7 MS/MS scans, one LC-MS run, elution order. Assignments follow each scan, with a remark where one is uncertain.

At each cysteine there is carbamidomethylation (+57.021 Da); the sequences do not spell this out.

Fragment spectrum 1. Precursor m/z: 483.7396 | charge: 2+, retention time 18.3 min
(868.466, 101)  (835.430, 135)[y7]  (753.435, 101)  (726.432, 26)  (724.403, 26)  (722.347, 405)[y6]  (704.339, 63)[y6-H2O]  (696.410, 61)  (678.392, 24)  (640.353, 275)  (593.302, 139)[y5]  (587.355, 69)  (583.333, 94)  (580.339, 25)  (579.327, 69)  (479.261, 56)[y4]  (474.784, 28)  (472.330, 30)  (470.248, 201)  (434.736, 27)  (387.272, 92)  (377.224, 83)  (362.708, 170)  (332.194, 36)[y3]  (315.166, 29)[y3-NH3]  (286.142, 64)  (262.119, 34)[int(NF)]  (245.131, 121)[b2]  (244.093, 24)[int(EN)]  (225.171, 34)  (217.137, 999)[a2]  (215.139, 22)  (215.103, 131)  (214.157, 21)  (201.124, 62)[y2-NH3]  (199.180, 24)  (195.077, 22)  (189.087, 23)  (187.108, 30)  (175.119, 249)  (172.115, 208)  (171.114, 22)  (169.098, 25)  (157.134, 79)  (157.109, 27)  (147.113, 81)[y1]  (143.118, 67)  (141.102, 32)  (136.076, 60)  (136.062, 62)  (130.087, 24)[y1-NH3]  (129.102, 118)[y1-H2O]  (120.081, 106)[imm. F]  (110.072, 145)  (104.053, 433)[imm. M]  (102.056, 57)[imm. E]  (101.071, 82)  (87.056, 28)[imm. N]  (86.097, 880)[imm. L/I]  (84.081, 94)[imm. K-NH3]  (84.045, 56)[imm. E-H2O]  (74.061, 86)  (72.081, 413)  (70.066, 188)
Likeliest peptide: MIENFNAK, secure
Cleavages seen: 6 of 7

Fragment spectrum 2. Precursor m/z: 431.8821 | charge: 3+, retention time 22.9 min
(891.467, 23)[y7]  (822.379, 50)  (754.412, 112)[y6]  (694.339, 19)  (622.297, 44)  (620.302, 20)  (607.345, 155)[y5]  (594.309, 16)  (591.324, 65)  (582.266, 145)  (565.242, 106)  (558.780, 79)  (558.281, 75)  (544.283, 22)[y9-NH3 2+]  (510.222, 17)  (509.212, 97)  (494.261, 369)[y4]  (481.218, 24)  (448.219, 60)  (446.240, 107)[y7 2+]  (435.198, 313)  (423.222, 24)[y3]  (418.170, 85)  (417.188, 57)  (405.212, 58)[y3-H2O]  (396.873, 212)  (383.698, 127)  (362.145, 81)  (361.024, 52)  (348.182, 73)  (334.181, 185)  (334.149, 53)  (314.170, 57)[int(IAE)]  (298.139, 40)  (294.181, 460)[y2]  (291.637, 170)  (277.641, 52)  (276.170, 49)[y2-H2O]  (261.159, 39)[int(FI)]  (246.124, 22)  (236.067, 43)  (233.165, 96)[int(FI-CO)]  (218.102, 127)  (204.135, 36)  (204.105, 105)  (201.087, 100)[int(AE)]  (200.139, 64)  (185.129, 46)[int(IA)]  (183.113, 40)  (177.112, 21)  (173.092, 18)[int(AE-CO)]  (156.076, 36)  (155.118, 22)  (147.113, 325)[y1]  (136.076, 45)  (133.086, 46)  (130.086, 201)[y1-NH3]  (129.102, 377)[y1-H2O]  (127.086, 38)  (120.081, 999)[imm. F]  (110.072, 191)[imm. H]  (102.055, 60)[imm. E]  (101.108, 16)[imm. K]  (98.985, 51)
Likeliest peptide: (ac)-M(ox)VNHFIAEFK, secure
Cleavages seen: 7 of 9

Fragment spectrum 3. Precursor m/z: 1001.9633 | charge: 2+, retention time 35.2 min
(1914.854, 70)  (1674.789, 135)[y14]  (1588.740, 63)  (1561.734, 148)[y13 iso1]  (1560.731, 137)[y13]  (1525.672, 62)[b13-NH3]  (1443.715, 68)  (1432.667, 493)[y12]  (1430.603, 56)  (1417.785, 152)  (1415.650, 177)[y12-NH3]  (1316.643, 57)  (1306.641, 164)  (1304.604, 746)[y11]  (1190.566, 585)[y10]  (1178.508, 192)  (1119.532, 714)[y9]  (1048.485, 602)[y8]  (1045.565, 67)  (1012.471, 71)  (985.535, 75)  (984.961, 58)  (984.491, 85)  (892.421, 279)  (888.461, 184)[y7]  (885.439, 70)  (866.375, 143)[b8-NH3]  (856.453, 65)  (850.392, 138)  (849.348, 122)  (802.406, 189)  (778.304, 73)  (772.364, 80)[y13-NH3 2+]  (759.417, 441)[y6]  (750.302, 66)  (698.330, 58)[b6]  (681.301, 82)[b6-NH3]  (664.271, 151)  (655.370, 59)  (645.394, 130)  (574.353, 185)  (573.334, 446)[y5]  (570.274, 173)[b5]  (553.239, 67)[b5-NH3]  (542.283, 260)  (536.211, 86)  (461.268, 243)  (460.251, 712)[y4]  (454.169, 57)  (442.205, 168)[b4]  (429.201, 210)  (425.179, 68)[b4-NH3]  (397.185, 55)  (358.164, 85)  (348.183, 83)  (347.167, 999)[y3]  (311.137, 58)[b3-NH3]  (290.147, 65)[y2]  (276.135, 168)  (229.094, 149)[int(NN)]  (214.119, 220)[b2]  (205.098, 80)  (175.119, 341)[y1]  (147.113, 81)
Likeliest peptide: VNNNQQNAACEWLLGDR isolated at M+1, probable
Cleavages seen: 15 of 16

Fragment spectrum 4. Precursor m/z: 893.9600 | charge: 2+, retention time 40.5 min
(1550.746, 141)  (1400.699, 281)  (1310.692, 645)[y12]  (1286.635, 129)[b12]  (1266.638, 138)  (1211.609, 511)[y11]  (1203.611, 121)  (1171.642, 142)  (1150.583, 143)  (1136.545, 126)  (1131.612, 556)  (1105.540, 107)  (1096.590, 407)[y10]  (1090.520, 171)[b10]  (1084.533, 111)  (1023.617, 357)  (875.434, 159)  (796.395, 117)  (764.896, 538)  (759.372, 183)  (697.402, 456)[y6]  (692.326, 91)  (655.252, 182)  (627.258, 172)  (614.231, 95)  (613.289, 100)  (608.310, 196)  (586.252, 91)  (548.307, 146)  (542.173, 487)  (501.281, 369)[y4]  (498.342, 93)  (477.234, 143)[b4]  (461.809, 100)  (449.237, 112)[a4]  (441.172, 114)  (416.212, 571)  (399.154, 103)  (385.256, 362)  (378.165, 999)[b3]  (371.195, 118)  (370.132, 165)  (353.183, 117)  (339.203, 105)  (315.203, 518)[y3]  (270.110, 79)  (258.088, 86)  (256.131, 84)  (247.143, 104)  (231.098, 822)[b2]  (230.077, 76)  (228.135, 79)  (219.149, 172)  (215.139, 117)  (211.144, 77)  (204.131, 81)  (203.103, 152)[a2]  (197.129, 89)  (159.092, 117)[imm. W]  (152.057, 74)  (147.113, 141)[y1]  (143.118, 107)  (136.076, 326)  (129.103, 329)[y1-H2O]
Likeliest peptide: TEFVVDN(deam)GLNPVWPAK, favoured; alternatively TEFVVDNGLN(deam)PVWPAK, outside chance
Same sequence; the site is what is uncertain.

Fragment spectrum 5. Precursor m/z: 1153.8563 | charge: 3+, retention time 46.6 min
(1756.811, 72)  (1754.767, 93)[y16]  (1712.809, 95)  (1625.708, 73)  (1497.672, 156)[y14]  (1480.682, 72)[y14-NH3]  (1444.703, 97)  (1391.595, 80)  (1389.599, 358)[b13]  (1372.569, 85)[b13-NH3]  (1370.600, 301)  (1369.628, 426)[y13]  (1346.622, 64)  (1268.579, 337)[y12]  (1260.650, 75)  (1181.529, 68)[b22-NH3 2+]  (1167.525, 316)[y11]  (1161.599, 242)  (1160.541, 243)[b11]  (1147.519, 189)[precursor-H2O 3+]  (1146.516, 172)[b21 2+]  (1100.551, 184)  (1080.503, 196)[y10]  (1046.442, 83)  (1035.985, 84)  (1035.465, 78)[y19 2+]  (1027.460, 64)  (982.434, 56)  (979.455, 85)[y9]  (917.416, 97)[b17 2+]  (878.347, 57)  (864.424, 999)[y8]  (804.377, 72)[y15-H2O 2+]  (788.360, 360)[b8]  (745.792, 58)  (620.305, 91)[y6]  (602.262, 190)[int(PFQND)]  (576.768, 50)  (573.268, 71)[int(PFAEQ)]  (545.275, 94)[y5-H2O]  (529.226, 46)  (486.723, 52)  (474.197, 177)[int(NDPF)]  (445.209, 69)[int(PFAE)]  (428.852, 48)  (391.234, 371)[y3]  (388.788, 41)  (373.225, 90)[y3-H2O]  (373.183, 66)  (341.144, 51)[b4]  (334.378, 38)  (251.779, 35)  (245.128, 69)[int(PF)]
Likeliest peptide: GADPFKGDPFQNDPFAEQQTTSTDPFGGDPFK isolated at M+1, probable
Cleavages seen: 15 of 31

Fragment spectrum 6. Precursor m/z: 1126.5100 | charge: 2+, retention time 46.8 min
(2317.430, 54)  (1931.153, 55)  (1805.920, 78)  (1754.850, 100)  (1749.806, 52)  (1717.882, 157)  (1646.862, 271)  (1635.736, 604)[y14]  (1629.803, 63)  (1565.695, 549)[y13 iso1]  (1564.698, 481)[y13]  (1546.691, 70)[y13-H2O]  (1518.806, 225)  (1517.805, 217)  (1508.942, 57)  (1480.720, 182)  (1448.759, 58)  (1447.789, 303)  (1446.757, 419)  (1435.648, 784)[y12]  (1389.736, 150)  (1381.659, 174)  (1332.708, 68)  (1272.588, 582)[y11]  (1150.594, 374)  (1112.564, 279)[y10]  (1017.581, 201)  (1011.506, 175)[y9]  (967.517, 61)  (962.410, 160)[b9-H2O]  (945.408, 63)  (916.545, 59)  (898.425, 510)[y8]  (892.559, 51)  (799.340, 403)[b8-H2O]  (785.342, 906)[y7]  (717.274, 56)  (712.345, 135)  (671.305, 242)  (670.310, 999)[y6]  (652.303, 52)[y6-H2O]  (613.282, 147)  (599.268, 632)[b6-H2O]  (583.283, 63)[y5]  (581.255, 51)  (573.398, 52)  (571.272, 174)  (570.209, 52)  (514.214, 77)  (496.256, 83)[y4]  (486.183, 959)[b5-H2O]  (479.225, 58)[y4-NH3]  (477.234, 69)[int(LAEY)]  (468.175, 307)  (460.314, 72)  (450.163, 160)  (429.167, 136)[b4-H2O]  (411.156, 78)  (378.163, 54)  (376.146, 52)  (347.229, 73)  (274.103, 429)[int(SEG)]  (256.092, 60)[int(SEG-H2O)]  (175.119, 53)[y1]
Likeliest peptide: Q(deam)TSEGLAEYCTLIDSSSSFR, uncertain; alternatively QTSEGLAEYCTLIDSSSSFR isolated at M+1, outside chance
The extra dalton could be deamidation or an isotope peak.

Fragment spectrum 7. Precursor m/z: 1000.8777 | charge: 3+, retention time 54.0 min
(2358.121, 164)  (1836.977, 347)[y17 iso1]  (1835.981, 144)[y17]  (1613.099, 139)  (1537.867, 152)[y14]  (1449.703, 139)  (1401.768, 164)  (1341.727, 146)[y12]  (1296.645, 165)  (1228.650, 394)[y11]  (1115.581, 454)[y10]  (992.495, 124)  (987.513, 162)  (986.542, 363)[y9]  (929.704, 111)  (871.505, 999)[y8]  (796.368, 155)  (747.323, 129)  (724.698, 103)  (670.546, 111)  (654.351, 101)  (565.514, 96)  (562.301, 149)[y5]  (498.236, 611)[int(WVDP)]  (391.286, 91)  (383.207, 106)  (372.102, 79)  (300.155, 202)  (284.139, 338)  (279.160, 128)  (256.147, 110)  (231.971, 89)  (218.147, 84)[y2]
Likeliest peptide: TQRHKLWVDPNSPVLLEDPVLCALAK isolated at M+1, probable
Cleavages seen: 9 of 25

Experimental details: The sample is from Homo sapiens. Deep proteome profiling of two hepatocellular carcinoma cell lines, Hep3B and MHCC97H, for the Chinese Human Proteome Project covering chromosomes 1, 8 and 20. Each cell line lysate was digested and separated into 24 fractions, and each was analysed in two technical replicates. Sample details: run type: fraction series; strain: MHCC97H; material: cells; health: hepatocellular carcinoma; method: Q Exactive, data-dependent LC-MS/MS; fraction: fraction 5. Spectra were acquired by HCD fragmentation.